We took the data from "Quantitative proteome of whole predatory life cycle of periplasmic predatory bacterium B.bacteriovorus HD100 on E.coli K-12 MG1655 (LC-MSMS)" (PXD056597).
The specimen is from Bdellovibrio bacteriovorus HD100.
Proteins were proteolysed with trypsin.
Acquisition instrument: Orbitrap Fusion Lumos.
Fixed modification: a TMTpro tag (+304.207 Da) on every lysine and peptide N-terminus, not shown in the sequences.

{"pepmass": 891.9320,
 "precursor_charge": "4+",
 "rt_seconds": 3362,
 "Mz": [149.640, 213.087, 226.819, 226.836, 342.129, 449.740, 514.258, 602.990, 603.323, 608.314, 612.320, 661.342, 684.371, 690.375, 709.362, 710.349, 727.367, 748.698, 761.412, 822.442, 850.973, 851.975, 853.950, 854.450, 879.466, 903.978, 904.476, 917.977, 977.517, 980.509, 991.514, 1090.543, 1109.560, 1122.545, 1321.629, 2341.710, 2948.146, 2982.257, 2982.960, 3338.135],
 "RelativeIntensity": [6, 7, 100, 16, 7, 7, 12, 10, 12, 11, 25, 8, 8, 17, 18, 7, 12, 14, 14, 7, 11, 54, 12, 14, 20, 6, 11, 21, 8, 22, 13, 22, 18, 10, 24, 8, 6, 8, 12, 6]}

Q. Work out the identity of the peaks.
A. 612.320 is b15 3+, 1321.629 is y12, 980.509 is y9, 917.977 is b15 2+, 879.466 is y8, 1109.560 is y10, 709.362 is y6, 690.375 is b4, 854.450 is b14 2+ 13C, 761.412 is b5, 748.698 is b18 3+, 991.514 is b16 2+, 853.950 is b14 2+, 514.258 is b7 2+, 608.314 is y5, 1122.545 is b18 2+, 684.371 is b10 2+, 661.342 is b16 3+, 710.349 is b17 3+, 449.740 is b6 2+, 342.129 is PDE internal, 822.442 is y7, 213.087 is DP internal

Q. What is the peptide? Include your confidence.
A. GAQEAHEAIRPAGNQFM(ox)DPDETGLTGTQFR - confident

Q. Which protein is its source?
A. DNA topoisomerase 1 (topA, Q6MP96), residues 372 to 401.